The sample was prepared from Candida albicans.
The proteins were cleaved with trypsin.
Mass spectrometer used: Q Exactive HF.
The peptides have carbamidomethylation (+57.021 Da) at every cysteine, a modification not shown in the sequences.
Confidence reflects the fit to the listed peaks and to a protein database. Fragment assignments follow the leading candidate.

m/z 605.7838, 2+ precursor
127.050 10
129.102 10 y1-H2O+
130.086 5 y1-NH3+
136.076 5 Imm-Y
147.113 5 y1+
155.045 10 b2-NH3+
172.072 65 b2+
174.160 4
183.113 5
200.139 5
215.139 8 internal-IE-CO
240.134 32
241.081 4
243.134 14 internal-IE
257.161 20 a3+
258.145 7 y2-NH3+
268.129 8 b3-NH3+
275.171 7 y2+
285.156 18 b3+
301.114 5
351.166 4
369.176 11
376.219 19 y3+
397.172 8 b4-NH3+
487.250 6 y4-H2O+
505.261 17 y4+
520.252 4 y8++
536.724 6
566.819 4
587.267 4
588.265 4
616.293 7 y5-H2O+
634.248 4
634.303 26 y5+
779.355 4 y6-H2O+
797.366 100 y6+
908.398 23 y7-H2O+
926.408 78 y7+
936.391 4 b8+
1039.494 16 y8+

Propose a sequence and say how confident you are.
1) GNIEYEETQK: almost certain